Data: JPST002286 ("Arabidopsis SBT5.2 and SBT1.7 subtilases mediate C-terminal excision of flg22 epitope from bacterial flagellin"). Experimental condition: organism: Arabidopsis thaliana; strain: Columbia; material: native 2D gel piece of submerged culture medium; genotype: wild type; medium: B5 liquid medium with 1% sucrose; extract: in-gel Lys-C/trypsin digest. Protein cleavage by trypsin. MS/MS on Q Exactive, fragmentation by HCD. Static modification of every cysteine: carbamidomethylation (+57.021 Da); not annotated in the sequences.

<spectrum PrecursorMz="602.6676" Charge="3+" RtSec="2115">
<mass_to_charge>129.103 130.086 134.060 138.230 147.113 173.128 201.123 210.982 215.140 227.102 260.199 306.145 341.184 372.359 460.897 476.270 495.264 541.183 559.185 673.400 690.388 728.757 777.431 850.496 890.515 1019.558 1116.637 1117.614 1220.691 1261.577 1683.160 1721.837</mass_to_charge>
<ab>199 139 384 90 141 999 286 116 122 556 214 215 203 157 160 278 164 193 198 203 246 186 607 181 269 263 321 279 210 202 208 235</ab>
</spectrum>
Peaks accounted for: 147.113 [y1], 260.199 [y2], 476.270 [y4], 777.431 [y7], 890.515 [y8], 1019.558 [y9], 201.123 [b2], 690.388 [b7], 129.103 [y1-H2O], 130.086 [y1-NH3], 341.184 [b4-H2O], 173.128 [a2], 215.140 [internal LT], 227.102 [internal PE], 306.145 [internal TGF]
Sequence: SLTGFIAPEISTLSELK
Estimated probability: 0.99
Other candidates: none close
Mods: none
Theoretical neutral mass: 1804.9822 Da
Precursor mass error: -0.7 ppm
Matched intensity: 58%
Cleavages seen: 8 of 16
Observed mass: 1804.981 Da
Stretches of unproven order: S1-L2, T3-A7, S11-L13, S14-E15